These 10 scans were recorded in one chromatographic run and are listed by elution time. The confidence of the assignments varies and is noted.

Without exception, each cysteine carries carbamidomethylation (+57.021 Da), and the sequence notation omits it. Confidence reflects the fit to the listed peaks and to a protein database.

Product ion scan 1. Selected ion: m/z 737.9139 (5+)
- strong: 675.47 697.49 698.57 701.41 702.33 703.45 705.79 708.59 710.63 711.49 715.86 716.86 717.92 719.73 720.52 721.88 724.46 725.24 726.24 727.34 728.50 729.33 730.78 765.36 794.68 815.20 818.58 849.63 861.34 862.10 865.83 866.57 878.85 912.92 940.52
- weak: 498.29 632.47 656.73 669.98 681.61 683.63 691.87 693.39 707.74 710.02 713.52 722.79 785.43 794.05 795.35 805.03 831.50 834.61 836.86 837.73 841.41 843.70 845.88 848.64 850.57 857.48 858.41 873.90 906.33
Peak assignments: 498.29 y_4 | 702.33 y_6 +GF | 873.90 b_18++
Candidate: SHQSSYGQHGSGSSQSSGYGQHGSSSGQTFGFGQ[Deamidated]HR at M+1 - weak / SHQSSYGQHGSGSSQ[Deamidated]SSGYGQHGSSSGQTFGFGQHR at M+1 - very weak

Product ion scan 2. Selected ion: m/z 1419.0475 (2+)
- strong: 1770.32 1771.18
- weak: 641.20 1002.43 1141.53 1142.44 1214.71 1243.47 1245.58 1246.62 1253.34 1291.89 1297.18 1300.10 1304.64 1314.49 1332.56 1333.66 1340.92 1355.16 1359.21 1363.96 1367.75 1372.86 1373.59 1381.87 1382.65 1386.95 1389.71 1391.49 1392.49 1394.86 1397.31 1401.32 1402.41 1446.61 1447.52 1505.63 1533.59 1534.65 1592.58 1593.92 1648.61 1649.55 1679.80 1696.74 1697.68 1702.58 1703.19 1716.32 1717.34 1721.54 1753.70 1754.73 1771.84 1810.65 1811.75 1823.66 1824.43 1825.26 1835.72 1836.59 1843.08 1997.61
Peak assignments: 641.20 y_8 | 1141.53 y_14 | 1391.49 y_16 +SY | 1592.58 y_19 +SGG | 1835.72 y_22 +GGE | 1002.43 b_13 | 1245.58 b_16 +GGE | 1332.56 b_17 +S | 1389.71 b_18 +G | 1446.61 b_19 +G | 1533.59 b_20 +S | 1696.74 b_21 +Y | 1753.70 b_22 +G | 1810.65 b_23 +G | 1373.59 y_16-H2O | 1314.49 b_17-H2O | 1381.87 b_34++ or y_34-H2O++ | 1142.44 y_14 13C | 1246.62 b_16 13C | 1333.66 b_17 13C | 1447.52 b_19 13C | 1534.65 b_20 13C | 1697.68 b_21 13C | 1754.73 b_22 13C | 1811.75 b_23 13C | 1836.59 y_22 13C
Candidate: GGSGGSHGGGSGFGGESGGSYGGGEEASGSGGGYG - strong
Molecular formula: C112H157N37O51
Theoretical neutral mass: 2836.0829 Da
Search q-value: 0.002

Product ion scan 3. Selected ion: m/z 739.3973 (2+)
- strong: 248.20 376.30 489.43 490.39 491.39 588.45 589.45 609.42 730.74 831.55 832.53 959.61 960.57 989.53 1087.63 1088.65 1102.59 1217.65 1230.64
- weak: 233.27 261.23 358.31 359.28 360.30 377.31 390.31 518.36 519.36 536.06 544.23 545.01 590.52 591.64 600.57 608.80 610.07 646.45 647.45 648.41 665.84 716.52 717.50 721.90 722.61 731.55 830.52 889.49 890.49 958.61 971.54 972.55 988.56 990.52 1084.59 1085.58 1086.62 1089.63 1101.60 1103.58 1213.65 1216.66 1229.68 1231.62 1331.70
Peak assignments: 248.20 y_2 +TK | 589.45 y_5 +VLE | 717.50 y_6 +K | 832.53 y_7 +N[Deamidated] | 960.57 y_8 +Q | 1088.65 y_9 +Q | 545.01 y_9++ | 1217.65 y_10 +E | 609.42 y_10++ | 261.23 b_2 +FL | 390.31 b_3 +E | 518.36 b_4 +Q | 646.45 b_5 +Q | 889.49 b_7 +N[Deamidated]K | 988.56 b_8 +V | 1101.60 b_9 +L | 1230.64 b_10 +E | 1331.70 b_11 +T | 971.54 b_8-NH3 | 1084.59 b_9-NH3 | 1213.65 b_10-NH3 | 233.27 a_2 | 359.28 y_3-H2O or y_6++ | 730.74 p-H2O++ | 1089.63 y_9 13C | 1231.62 b_10 13C
Candidate: FLEQQN[Deamidated]KVLETK - weak / FLEQQ[Deamidated]NKVLETK - very weak / FLEQ[Deamidated]QNKVLETK - very weak
The site of the modification is ambiguous.

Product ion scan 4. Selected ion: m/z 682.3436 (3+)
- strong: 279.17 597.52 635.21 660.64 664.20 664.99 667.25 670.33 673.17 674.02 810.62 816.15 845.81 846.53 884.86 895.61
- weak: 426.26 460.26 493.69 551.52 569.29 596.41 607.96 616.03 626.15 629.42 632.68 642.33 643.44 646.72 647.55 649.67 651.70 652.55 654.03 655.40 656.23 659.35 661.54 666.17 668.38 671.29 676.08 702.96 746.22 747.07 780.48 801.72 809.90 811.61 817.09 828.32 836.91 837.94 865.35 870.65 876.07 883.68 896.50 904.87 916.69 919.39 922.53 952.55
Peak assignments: 551.52 y_9++ | 607.96 y_10++ +I | 810.62 y_13++ +QNY | 845.81 y_14++ +A | 895.61 y_15++ +V | 635.21 y_16+++ +L | 426.26 b_5 | 676.08 b_12++
Candidate: AALVAQNYIN[Deamidated]YQQGTPHR - moderate / AALVAQNYINYQ[Deamidated]QGTPHR - very weak / AALVAQNYINYQQ[Deamidated]GTPHR - very weak
The site of the modification is ambiguous.

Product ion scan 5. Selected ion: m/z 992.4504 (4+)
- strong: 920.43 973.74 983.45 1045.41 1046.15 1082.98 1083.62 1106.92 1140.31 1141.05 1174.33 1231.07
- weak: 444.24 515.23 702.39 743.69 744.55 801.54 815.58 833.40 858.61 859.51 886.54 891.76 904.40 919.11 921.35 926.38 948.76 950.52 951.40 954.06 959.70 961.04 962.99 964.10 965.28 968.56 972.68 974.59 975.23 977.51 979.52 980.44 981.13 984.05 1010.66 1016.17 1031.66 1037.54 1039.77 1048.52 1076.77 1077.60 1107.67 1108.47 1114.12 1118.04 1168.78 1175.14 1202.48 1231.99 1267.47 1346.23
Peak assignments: 801.54 y_15++ | 858.61 y_16++ +N | 1031.66 y_19++ +CSV | 1267.47 y_23++ | 973.74 y_26+++ +CPQ | 1016.17 y_27+++ +Q | 1045.41 y_28+++ +S | 1082.98 y_29+++ +L | 1106.92 y_30+++ +A | 1140.31 y_31+++ +T | 833.40 b_8 | 920.43 b_9 +S | 1048.52 b_10 +Q | 702.39 b_7-H2O | 815.58 b_8-H2O | 1174.33 b_21-H2O++ or y_32+++ | 921.35 b_9 13C
Candidate: LYGITTALSQCPQGHNYCSVNN[Deamidated]GGCTHLCLATPGSR at M+1 - strong
Molecular formula: C164H257N51O56S4
Theoretical neutral mass: 3964.7713 Da

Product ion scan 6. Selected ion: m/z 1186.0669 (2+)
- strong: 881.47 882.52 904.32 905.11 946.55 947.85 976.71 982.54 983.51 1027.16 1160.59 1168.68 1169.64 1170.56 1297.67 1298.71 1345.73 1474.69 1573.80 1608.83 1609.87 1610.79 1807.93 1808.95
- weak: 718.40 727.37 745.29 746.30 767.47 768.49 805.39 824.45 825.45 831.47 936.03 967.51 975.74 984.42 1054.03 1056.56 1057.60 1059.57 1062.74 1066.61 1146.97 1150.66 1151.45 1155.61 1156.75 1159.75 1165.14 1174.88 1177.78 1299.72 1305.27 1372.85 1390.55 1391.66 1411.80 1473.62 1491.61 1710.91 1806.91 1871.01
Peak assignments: no assignments
Candidate: no confident match

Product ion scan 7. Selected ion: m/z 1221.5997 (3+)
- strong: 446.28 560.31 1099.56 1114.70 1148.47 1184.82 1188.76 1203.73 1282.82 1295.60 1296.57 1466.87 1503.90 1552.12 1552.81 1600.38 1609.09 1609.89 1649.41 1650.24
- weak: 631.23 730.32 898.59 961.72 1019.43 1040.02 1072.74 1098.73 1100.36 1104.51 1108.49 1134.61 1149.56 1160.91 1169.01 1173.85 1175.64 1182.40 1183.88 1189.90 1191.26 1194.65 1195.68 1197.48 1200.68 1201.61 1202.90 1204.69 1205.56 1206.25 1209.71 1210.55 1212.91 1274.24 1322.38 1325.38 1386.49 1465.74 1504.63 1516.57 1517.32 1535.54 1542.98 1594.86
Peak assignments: 446.28 y_4 | 560.31 y_5 +N | 631.23 y_6 +A | 730.32 y_7 +V | 1019.43 y_9 +CE | 1148.47 y_10 +E | 1295.60 y_11 +F | 1465.74 y_13 +AV | 1594.86 y_14 +E | 898.59 b_10 | 1209.71 b_13 +PLT | 1099.56 b_22++ | 1134.61 b_23++ +A | 1322.38 b_26++ +VFE | 1466.87 b_28++ +CE | 1516.57 b_29++ +V | 1552.12 b_30++ +A | 1609.09 b_31++ +N | 1542.98 b_30-H2O++ | 1183.88 y_34+++ or b_24++ | 1149.56 y_10 13C | 1210.55 b_13 13C | 1296.57 y_11 13C
Candidate: LTVAGGAISKPLTDQTVAESQEAVFECEVANPDSK at M+1 - moderate

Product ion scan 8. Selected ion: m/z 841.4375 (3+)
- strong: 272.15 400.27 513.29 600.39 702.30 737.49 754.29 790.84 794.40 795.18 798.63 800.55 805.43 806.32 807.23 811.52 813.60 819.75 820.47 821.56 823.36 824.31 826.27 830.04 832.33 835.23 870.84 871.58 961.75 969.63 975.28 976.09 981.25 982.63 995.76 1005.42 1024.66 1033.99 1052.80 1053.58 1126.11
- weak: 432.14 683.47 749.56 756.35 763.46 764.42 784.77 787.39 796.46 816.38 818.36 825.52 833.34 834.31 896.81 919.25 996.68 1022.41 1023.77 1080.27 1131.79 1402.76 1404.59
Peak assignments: 400.27 y_3 +QPR | 513.29 y_4 +L | 600.39 y_5 +S | 763.46 y_6 +Y | 834.31 y_7 +A | 823.36 y_15++ | 1005.42 b_9 | 1402.76 b_13 | 702.30 b_13++ | 737.49 b_14++ +A | 794.40 b_15++ +L | 961.75 b_18++ +TAY | 816.38 y_7-H2O | 1052.80 b_20-H2O++ | 272.15 y_2 or b_3
Candidate: TGLVM[Oxidation]QETEQGLVALTAYSLQPR at M+1 - strong
Molecular formula: C109H181N29O37S
Theoretical neutral mass: 2520.2894 Da
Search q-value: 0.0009

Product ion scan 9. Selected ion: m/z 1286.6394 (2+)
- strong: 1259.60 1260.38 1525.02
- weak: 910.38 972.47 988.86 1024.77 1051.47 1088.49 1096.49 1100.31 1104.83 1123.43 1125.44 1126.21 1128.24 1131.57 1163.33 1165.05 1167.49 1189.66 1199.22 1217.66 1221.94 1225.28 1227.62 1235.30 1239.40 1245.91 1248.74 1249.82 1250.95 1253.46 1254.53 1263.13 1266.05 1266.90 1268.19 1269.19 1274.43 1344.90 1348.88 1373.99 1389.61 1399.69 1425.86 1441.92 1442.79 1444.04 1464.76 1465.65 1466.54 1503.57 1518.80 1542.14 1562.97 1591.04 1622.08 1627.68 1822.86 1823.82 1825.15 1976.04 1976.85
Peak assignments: 910.38 y_7 | 1822.86 y_16 | 1227.62 b_11 | 1399.69 b_13 +DG | 1825.15 b_16 +YVY | 1823.82 y_16 13C
Candidate: M[Oxidation]DIFLLPVANPDGYVYTQTQNR at M+1 - very weak

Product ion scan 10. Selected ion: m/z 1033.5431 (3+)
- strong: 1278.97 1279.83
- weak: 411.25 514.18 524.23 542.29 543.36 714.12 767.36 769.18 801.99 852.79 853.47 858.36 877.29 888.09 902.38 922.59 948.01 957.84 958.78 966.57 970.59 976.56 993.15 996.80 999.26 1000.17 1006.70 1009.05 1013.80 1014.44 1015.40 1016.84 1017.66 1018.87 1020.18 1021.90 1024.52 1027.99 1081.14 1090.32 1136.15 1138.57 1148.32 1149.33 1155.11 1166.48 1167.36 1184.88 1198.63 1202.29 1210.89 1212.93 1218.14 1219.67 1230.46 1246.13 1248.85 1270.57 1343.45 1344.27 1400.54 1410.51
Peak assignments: 1081.14 y_21++ | 1278.97 y_26++ | 1343.45 y_27++ +E | 542.29 b_5 | 767.36 b_8 +PGA | 543.36 b_5 13C
Candidate: GLELEPGAGLFVAQAGGADPDKFQGVIAELK at M+1 - strong
Molecular formula: C140H221N35O44
Theoretical neutral mass: 3096.6132 Da

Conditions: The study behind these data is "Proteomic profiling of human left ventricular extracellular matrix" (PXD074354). The sample comes from Homo sapiens. Decellularized human left ventricular extracellular matrix, used as a scaffold for recellularized engineered heart tissues in cardiotoxicity testing, was profiled by proteomics to characterize its composition. Pooled matrix samples were extracted into guanidine-soluble and guanidine-insoluble fractions and analysed by LC-MS/MS. Pooled decellularized ECM extracted with 4 M GuHCl into soluble (deglycosylated, precipitated) and insoluble fractions; urea denaturation, DTT/IAA, Lys-C/trypsin digestion (plus elastase for insoluble), C18 desalting; EASY-nLC 1200 with Exactive Plus Orbitrap. Sample conditions: material: decellularized left ventricular extracellular matrix (pooled). The proteins underwent trypsin digestion. Tandem mass spectra were obtained by CID. MS2 resolution: low (0.5 m/z tolerance).